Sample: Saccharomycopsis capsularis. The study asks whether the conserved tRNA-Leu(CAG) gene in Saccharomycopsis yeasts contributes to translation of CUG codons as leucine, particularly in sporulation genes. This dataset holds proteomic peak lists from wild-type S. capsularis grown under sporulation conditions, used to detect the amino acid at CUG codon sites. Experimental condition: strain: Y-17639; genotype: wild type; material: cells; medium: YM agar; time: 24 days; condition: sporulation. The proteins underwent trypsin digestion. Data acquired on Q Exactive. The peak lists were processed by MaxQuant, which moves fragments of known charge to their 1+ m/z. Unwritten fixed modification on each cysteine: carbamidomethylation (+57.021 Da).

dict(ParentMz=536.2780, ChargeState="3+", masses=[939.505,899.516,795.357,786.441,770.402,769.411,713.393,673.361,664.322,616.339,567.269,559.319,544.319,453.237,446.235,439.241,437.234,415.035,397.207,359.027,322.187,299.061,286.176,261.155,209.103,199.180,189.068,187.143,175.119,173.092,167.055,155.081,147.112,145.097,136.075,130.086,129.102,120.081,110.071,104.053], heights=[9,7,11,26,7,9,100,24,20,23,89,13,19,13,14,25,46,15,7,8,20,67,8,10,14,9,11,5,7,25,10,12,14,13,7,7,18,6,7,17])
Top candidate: AHLMNPMVPGLGQGGK
Probability correct: 99%
Alternatives: none
Calculated mass: 1605.8120 Da; Mass error: +0.1 ppm; Share of listed intensity explained: 50%; Bond coverage: 11 of 15; Protein: Tyrosine--tRNA ligase (DASC09_039750, A0AAV5QQU1); Residues: 206-221; Measured neutral mass: 1605.812 Da; Order taken from the database: A1-H2, M4-N5, G12-Q13
Identified fragments: 104.053 (imm M), 110.071 (imm H), 129.102 (y1-H2O+), 130.086 (y1-NH3+), 147.112 (y1+), 155.081 (int(PG)), 209.103 (b2+), 261.155 (y3+), 322.187 (b3+), 446.235 (y5+), 559.319 (y6+), 567.269 (b5+), 616.339 (y7+), 664.322 (b6+), 713.393 (y8+), 795.357 (b7+)